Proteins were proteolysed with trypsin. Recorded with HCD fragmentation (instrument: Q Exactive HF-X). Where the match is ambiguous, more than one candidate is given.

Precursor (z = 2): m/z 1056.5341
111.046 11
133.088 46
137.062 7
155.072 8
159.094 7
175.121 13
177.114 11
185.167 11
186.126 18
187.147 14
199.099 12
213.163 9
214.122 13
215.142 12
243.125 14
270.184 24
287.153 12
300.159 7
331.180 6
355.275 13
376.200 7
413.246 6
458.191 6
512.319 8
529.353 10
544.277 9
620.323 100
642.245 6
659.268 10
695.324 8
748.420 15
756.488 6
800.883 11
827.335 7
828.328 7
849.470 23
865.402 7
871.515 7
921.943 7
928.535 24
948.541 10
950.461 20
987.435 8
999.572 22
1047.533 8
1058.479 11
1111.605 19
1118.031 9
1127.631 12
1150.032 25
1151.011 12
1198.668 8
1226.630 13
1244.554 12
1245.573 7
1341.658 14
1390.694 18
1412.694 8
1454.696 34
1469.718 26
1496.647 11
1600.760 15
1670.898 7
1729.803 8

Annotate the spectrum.
175.12 y1; 185.17 a2; 213.16 b2; 270.18 b3; 300.16 internal-GLE; 376.20 y3; 413.25 internal-LGLE; 512.32 b5; 620.32 y5; 748.42 y6; 800.88 y14^2; 849.47 y7; 865.40 y15^2; 921.94 y16^2; 948.54 y8; 950.46 y17^2; 1047.53 parent-H2O^2; 1111.61 y9; 1226.63 y10; 1341.66 y11; 1412.69 y12; 1469.72 y13; 1600.76 y14; 1729.80 y15

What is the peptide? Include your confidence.
VLGLEMGADDYVTKPFSNR - high, 90%

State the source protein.
Transcriptional regulatory protein WalR (KII88_08455, A0AB35G179, Leuconostoc gelidum), residues 88 to 106.

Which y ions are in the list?
y1, y3, y5, y6, y7, y8, y9, y10, y11, y12, y13, y14, y15, y16 and y17.